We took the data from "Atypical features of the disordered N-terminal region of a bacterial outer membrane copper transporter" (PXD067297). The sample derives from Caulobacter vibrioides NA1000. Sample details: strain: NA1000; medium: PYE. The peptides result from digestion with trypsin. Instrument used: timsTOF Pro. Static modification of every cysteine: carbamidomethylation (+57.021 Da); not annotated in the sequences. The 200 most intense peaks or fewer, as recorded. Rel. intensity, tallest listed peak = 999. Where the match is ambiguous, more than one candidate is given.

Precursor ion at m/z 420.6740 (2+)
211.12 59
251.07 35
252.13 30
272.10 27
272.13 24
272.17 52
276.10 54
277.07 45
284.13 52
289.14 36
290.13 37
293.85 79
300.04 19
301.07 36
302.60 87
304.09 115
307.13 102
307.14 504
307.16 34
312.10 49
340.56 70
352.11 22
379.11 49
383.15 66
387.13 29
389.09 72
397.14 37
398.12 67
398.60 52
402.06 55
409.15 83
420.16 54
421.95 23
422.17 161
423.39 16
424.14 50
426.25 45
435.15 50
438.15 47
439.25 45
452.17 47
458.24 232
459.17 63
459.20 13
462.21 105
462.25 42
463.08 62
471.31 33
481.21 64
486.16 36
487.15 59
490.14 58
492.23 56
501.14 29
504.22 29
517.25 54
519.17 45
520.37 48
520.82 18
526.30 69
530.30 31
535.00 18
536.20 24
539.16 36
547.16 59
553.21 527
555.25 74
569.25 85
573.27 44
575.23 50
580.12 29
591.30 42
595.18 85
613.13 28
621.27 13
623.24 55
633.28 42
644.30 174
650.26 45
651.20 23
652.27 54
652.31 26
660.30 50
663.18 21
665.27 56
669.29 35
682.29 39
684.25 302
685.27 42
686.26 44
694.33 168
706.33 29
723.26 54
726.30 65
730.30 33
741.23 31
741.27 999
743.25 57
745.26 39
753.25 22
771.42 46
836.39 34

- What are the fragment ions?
  y2+ +CK at 307.14, y4+ +MD at 553.21, y5+ +M at 684.25, y6+ +G at 741.27, y6-H2O+ at 723.26

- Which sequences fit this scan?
  VGMMDCK
Estimated confidence: 90%

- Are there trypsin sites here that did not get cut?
  Count: 0.

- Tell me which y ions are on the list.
  y2, y4, y5 and y6.

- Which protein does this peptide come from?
  Elongation factor Ts (tsf, B8GWS2), residues 18 to 24.

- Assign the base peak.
  The signal at m/z 741.27 is annotated y6+: the last 6 residues (GMMDCK), charge 1+.